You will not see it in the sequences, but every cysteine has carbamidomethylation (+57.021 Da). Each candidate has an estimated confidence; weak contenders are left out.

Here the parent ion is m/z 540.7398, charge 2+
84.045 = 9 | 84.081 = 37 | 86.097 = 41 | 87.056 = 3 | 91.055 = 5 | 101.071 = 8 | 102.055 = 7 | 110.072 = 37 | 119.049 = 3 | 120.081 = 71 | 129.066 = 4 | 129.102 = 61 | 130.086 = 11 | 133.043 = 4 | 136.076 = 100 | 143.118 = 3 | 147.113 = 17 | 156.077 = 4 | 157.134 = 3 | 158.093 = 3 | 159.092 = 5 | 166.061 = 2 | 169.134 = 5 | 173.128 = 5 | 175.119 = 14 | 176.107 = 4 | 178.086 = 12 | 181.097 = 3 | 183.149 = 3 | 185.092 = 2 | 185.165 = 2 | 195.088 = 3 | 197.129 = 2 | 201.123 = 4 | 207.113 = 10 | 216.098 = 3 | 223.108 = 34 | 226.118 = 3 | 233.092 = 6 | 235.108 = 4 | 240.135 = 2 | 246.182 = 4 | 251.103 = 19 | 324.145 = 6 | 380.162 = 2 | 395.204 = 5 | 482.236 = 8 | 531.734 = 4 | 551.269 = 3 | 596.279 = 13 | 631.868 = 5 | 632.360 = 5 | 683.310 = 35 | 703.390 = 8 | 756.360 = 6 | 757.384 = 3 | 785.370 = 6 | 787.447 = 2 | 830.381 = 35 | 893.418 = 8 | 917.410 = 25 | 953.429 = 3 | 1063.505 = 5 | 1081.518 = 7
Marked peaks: 175.119: y1; 395.204: y3; 482.236: y4; 596.279: y5; 683.310: y6; 830.381: y7; 917.410: y8; 251.103: b2; 158.093: y1-17; 233.092: b2-18; 380.162: b3-18; 223.108: a2; 531.734: precursor-18^2+; 207.113: SF-28 internal; 235.108: SF internal; 87.056: immonium N; 120.081: immonium F; 136.076: immonium Y
Candidates, best first: {"YSFSNSGYR": 0.99}
PTMs: none; Molecular formula: C48H65N13O16; Calculated mass: 1079.4672 Da; Protein's organism: Nematostella vectensis; Measured neutral mass: 1079.465 Da; Stretches of unproven order: G7-Y8

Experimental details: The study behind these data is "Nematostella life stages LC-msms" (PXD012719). The sample originates from Nematostella vectensis. The peptides come from proteins digested with trypsin. Spectra from Q Exactive. Charge deconvolution was applied to those fragments whose charge was readable.